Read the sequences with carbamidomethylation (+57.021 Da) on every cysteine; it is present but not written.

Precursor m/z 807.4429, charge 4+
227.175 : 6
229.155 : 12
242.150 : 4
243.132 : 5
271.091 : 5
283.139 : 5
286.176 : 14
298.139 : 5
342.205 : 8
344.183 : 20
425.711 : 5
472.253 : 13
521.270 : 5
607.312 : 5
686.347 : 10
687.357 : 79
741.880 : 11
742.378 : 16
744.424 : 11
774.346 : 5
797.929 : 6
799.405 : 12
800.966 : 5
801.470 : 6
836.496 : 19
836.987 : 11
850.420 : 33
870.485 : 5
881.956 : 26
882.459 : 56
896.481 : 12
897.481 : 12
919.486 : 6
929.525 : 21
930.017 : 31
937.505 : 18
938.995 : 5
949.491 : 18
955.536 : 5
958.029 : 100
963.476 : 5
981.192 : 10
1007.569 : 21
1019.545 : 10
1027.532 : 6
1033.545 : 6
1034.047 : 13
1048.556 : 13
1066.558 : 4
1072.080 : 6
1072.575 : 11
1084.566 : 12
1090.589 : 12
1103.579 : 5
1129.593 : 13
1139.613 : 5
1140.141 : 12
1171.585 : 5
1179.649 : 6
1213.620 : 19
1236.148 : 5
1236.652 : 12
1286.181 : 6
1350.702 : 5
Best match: TALWGKVNVDEVGGEALGRLLVVYPWTQR, firm
Modified residues: none
Formula: C148H232N40O41
Calculated mass: 3225.7299 Da
Error: +3.9 ppm
Explained intensity: 59%
Neutral mass: 3225.742 Da
Order taken from the database: T1-L3, G5-V7, G14-E15, G18-L20, P25-R29
What each peak is: 227.175 (int LL); 242.150 (int ALG); 286.176 (b3); 344.183 (y5(2+)); 425.711 (y6(2+)); 472.253 (b4); 607.312 (b11(2+)); 687.357 (y5); 744.424 (y12(2+)); 800.966 (y13(2+)); 801.470 (y13(2+)+i); 836.496 (y14(2+)); 850.420 (y6); 870.485 (b8); 929.525 (y16(2+)); 949.491 (y7); 958.029 (y17(2+)); 981.192 (y26(3+)); 1007.569 (y18(2+)); 1033.545 (b20(2+)); 1034.047 (b20(2+)+i); 1048.556 (y8); 1066.558 (b10-H2O); 1072.080 (y19(2+)); 1072.575 (y19(2+)+i); 1084.566 (b10); 1129.593 (y20(2+)); 1139.613 (b22(2+)); 1213.620 (b11); 1236.148 (y22(2+)); 1236.652 (y22(2+)+i)

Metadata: Sample from Homo sapiens. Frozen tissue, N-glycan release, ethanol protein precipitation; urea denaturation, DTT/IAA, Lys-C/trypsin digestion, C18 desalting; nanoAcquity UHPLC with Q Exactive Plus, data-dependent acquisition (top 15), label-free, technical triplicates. Recorded for this sample: material: lung tissue; clinical group: adjacent non-malignant lung tissue; method: nanoLC-MS/MS, Q Exactive Plus, data-dependent, label-free. Fragmentation used: HCD.